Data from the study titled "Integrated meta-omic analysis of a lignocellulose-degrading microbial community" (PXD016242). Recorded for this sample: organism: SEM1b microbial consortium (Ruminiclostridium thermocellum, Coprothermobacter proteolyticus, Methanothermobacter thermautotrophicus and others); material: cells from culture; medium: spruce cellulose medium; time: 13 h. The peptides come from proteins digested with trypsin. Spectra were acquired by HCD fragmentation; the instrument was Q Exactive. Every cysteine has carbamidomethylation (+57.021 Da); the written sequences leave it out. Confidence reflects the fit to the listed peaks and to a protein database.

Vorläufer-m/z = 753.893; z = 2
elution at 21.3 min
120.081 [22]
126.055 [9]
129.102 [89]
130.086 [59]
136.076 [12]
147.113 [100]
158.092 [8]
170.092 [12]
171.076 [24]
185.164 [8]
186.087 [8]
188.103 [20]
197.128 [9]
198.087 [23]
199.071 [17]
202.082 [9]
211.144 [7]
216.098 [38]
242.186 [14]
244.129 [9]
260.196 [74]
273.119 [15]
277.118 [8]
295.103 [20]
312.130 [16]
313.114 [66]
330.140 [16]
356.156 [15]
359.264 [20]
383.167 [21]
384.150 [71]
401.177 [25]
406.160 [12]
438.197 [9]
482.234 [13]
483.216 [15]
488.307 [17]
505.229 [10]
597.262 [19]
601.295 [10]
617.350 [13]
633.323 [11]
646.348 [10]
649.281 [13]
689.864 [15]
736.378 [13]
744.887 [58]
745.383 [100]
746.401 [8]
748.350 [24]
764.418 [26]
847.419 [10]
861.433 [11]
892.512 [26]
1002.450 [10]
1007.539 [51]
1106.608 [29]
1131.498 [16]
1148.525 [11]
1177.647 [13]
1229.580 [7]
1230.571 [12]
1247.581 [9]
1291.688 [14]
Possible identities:
1. QSNAVDKFEEVLK, 0.99
Chemical formula: C66H107N17O23; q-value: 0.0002; Protein match: Conserved carboxylase region (Cthe_0701, A3DDA7); Species: Acetivibrio thermocellus; Observed mass: 1505.771 Da; Order not fixed by the main ion series: none
What each peak is:
F immonium: 120.081
y1-H2O: 129.102
y1-NH3: 130.086
y1: 147.113
internal NA-CO: 158.092
internal NA: 186.087
a2: 188.103
b2-H2O: 198.087
b2-NH3: 199.071
internal SN: 202.082
b2: 216.098
y2-H2O: 242.186
internal DK: 244.129
y2: 260.196
internal SNA: 273.119
internal FE: 277.118
b3-H2O: 312.130
b3-NH3: 313.114
b3: 330.140
y3: 359.264
b4-H2O: 383.167
b4-NH3: 384.150
b4: 401.177
internal FEE: 406.160
b5-H2O: 482.234
b5-NH3: 483.216
y4: 488.307
internal FEEV: 505.229
b6-H2O: 597.262
y5: 617.350
y11²⁺: 646.348
y12²⁺: 689.864
precursor-H2O²⁺: 744.887
precursor-NH3²⁺: 745.383
y6-H2O: 746.401
y6: 764.418
y7: 892.512
b9-NH3: 1002.450
y8: 1007.539
y9: 1106.608
b10-NH3: 1131.498
b10: 1148.525
y10: 1177.647
b11-H2O: 1229.580
b11-NH3: 1230.571
b11: 1247.581
y11: 1291.688